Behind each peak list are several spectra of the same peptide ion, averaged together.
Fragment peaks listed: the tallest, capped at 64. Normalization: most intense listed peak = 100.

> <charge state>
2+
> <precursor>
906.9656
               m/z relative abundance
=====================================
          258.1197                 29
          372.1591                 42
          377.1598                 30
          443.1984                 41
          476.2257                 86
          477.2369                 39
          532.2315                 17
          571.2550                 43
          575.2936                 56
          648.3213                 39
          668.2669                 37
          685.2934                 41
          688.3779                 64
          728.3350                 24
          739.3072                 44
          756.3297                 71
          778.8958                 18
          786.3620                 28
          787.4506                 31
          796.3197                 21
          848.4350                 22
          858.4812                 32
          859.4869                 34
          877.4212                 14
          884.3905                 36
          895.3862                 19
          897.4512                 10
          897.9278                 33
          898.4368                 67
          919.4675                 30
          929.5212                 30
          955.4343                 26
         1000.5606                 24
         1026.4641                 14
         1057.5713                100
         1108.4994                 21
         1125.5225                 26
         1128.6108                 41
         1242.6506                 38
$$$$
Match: AWNAQNAGAAAVLVVDDK (confident)
PTMs: none
Calculated monoisotopic mass: 1811.9166 Da
Residues whose order the peaks leave open: A1-W2, D16-K18
Explained peaks: 258.1197 b2 | 372.1591 b3 | 377.1598 y3 | 443.1984 b4 | 476.2257 y4 | 477.2369 y4 13C | 571.2550 b5 | 575.2936 y5 | 668.2669 b6-NH3 | 685.2934 b6 | 688.3779 y6 | 728.3350 a7 | 739.3072 b7-NH3 | 756.3297 b7 | 787.4506 y7 | 796.3197 b8-NH3 | 858.4812 y8 | 859.4869 y8 13C | 884.3905 b9 | 898.4368 precursor-NH3 2+ | 929.5212 y9 | 955.4343 b10 | 1000.5606 y10 | 1026.4641 b11 | 1057.5713 y11 | 1108.4994 b12-NH3 | 1125.5225 b12 | 1128.6108 y12 | 1242.6506 y13

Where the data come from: Sampled organism(s): Zea mays. Note that fragmentation was by CID.